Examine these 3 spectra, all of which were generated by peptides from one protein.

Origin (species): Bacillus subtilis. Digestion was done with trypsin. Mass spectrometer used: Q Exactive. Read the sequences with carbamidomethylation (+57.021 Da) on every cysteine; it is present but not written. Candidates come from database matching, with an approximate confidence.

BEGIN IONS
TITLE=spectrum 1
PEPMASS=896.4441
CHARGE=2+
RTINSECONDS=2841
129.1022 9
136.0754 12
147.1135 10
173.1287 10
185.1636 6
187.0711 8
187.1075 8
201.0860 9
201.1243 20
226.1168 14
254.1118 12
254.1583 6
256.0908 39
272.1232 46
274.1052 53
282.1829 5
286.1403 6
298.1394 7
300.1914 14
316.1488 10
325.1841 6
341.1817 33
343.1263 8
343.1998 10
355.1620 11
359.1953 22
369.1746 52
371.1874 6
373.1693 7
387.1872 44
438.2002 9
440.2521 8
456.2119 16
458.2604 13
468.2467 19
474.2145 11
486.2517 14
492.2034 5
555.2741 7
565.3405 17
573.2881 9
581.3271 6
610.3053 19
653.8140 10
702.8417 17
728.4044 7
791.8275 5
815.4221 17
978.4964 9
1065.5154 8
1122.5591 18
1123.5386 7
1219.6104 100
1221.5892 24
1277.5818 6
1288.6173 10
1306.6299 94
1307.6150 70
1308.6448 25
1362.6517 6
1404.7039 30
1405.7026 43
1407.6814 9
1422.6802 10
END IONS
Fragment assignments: 129.10 [y(1)-H2O]; 136.08 [immonium Y]; 147.11 [y(1)]; 173.13 [internal SL-CO]; 187.07 [b(2)]; 187.11 [internal VS]; 201.12 [internal SL]; 256.09 [b(3)-H2O]; 274.11 [b(3)]; 282.18 [internal SLV-H2O]; 298.14 [internal DSL-H2O]; 300.19 [internal SLV]; 316.15 [internal DSL]; 341.18 [internal VSPG]; 359.20 [a(4)]; 369.17 [b(4)-H2O]; 387.19 [b(4)]; 458.26 [a(5)]; 468.25 [b(5)-H2O]; 486.25 [b(5)]; 555.27 [b(6)-H2O]; 565.34 [y(5)]; 573.29 [b(6)]; 610.31 [y(11)²⁺]; 653.81 [y(12)²⁺]; 728.40 [y(6)]; 815.42 [y(7)]; 978.50 [y(8)]; 1065.52 [y(9)]; 1122.56 [y(10)]; 1219.61 [y(11)]; 1288.62 [y(12)-H2O]; 1306.63 [y(12)]; 1405.70 [y(13)]
First choice: ADSLVSPGSYSYGTFLK
Confidence in the match: 99%
Could also be: none in contention

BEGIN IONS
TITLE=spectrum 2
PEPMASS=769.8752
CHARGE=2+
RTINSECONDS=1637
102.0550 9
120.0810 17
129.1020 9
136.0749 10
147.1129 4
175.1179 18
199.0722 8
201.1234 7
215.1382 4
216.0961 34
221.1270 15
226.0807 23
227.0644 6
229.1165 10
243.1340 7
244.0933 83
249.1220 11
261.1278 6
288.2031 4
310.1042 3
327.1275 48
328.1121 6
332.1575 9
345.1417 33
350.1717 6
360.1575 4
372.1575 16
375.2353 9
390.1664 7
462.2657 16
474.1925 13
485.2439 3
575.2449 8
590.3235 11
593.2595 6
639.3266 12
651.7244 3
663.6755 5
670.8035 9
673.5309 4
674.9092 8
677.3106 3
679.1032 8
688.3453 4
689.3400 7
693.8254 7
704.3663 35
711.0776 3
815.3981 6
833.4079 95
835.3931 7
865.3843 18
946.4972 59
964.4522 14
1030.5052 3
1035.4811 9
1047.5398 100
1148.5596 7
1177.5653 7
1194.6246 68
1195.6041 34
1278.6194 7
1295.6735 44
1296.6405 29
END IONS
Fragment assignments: 102.06 [immonium E]; 120.08 [immonium F]; 175.12 [y(1)]; 201.12 [internal SI]; 215.14 [internal TI]; 216.10 [a(2)]; 221.13 [internal TF-CO]; 226.08 [b(2)-H2O]; 227.06 [b(2)-NH3]; 243.13 [internal IE]; 244.09 [b(2)]; 249.12 [internal TF]; 288.20 [y(2)]; 327.13 [b(3)-H2O]; 328.11 [b(3)-NH3]; 345.14 [b(3)]; 350.17 [internal TFT]; 375.24 [y(3)]; 462.27 [y(4)]; 474.19 [b(4)-H2O]; 575.24 [b(5)-H2O]; 590.32 [y(5)]; 593.26 [b(5)]; 639.33 [y(11)-H2O²⁺]; 704.37 [y(6)]; 815.40 [y(7)-H2O]; 833.41 [y(7)]; 835.39 [b(7)]; 946.50 [y(8)]; 1030.51 [y(9)-NH3]; 1047.54 [y(9)]; 1177.57 [y(10)-NH3]; 1194.62 [y(10)]; 1278.62 [y(11)-NH3]; 1295.67 [y(11)]
First choice: NETFTIENQSSIR
Confidence in the match: 99%
Could also be: none in contention

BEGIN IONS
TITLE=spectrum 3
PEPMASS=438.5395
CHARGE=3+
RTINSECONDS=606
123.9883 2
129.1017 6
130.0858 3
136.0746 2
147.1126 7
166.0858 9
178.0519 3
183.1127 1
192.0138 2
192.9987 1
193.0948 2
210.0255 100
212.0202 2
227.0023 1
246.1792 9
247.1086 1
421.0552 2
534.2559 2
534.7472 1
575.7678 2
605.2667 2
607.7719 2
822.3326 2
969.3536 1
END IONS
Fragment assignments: 129.10 [y(1)-H2O]; 130.09 [y(1)-NH3]; 136.07 [immonium Y]; 147.11 [y(1)]; 183.11 [b(2)-CH4SO]; 246.18 [y(2)]; 247.11 [b(2)]; 534.26 [y(9)²⁺]; 575.77 [y(10)-CH4SO²⁺]; 605.27 [y(5)]; 607.77 [y(10)²⁺]
First choice: VM[+15.9949]GYNKEDDVK
Confidence in the match: 99%
Could also be: none in contention

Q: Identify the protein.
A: Minor extracellular protease Vpr (vpr, P29141).

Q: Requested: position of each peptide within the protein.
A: VMGYNKEDDVK (365-375), ADSLVSPGSYSYGTFLK (596-612), NETFTIENQSSIR (620-632).

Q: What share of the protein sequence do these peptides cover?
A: Out of 806 residues, 41; that is 5%.